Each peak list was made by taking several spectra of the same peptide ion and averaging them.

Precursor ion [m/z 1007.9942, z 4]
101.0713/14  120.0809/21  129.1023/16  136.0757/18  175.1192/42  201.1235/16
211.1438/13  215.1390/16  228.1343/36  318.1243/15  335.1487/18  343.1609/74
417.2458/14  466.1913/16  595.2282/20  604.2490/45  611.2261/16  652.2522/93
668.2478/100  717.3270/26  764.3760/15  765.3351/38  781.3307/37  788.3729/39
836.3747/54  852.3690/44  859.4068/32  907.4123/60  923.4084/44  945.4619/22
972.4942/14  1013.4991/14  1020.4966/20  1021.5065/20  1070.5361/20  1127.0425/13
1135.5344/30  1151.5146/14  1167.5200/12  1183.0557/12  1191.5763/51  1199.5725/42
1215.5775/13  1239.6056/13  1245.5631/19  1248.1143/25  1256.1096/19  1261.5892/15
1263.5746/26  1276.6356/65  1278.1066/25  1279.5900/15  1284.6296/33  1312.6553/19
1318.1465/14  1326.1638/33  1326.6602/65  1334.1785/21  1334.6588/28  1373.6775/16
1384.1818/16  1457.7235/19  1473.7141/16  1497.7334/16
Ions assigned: [(175.1192, "y1"), (335.1487, "y2"), (466.1913, "y3"), (595.2282, "y4"), (652.2522, "y5"), (765.3351, "y6"), (836.3747, "y7"), (907.4123, "y8"), (1020.4966, "y9"), (1135.5344, "y10"), (1263.5746, "y11"), (1261.5892, "b11"), (1473.7141, "b13"), (1199.5725, "b21++"), (1256.1096, "b22++"), (1284.6296, "b23++"), (1334.1785, "b24++"), (318.1243, "y2-NH3"), (1245.5631, "y11-H2O"), (215.1390, "a2"), (343.1609, "internal VQD"), (101.0713, "Q immonium"), (1021.5065, "y9 isotope"), (1334.6588, "b24++ isotope")]
Peptide matches:
#1 ELEAAM(ox)RDDTILVSIMHVNNEIGVVQDIAAIGEMC(cam)R (prob. 65%)
#2 ELEAAMRDDTILVSIM(ox)HVNNEIGVVQDIAAIGEMC(cam)R (prob. 25%)
These differ only in where the modification sits.
From protein: Cysteine desulfurase IscS (iscS, P0A6B7); Position in protein: 136-171

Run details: Sample: Escherichia coli. Fragmentation type: HCD.